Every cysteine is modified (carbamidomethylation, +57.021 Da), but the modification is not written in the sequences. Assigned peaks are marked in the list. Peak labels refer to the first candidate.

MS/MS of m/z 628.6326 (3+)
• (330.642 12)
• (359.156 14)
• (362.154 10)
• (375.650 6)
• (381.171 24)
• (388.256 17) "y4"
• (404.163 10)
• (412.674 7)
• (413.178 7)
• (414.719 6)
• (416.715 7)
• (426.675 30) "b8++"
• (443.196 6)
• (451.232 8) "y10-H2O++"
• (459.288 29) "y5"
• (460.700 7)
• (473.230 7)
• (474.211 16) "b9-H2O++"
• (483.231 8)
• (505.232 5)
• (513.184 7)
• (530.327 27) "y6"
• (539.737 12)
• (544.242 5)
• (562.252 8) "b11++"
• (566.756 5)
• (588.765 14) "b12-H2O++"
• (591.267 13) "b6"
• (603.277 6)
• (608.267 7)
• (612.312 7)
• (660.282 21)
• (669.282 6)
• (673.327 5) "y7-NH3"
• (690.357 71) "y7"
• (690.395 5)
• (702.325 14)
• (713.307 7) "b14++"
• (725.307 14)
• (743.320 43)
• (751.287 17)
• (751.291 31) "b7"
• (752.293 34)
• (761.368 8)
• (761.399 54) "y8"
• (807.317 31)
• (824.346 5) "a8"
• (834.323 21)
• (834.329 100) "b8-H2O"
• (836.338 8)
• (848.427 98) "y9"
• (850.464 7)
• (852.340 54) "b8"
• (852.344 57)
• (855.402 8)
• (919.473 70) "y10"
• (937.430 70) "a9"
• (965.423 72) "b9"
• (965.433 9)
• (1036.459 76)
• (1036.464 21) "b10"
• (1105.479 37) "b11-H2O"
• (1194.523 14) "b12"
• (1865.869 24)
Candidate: HTHGTGCTLASACAAGLAK, probability 99%
Elemental formula: C76H126N26O26S2 | Calculated mass: 1882.8778 Da | Error: -1.0 ppm | Intensity explained: 60% | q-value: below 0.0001 | Measured neutral mass: 1882.876 Da

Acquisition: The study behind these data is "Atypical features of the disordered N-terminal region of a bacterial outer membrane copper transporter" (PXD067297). Sample organism: Caulobacter vibrioides NA1000. Sample details: strain: NA1000; medium: PYE. Digestion of the proteins employed trypsin. Note that the instrument was timsTOF Pro.